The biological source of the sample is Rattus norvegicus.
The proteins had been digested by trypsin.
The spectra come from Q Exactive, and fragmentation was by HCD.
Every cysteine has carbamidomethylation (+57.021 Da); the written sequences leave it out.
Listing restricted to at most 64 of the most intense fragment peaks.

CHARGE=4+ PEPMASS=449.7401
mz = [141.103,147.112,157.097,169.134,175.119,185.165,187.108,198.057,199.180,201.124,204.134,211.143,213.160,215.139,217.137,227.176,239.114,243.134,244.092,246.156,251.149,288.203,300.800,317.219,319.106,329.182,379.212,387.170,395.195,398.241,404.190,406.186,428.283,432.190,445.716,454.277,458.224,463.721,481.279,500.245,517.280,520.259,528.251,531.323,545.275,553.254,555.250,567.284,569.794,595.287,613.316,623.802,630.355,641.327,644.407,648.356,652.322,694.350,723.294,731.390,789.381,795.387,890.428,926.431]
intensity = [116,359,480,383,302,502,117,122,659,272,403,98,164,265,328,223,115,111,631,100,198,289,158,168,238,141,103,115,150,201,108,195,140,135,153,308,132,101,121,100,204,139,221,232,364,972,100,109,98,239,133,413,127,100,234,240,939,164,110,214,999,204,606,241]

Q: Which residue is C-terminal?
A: Lysine, i.e. K.

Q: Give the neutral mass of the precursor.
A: The neutral mass is 1794.931 Da, from (m/z − 1.00728) × 4.

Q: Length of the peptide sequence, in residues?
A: It contains 16 residues.

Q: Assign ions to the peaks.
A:
| m/z | ion |
|---|---|
| 147.112 | y1+ |
| 204.134 | y2+ |
| 317.219 | y3+ |
| 454.277 | y4+ |
| 648.356 | y6+ |
| 795.387 | y7+ |
| 926.431 | y8+ |
| 463.721 | y8++ |
| 520.259 | y9++ |
| 569.794 | y10++ |
| 227.176 | b2+ |
| 398.241 | b4+ |
| 545.275 | b5+ |
| 187.108 | y2-NH3+ |
| 731.390 | y7-CH4SO+ |
| 481.279 | b5-CH4SO+ |
| 528.251 | b5-NH3+ |
| 641.327 | b6-NH3+ |
| 199.180 | a2+ |
| 517.280 | a5+ |
| 319.106 | int. GNM(+15.99) |
| 432.190 | int. LGNM(+15.99) |

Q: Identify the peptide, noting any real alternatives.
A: {"LLGNM(+15.99)IVIMM(+15.99)GHHLGK": "90%", "LLGNM(+15.99)IVIM(+15.99)MGHHLGK": "10%"}
The peaks do not settle the modification site.
Likely also present: VGADLTHVFCAR (3+, m/z 449.23): b2+ 157.097, y1+ 175.119, y2+ 246.156, y3+ 406.186, y4+ 553.254, y5+ 652.322, b7+ 694.350, y6+ 789.381, y7+ 890.428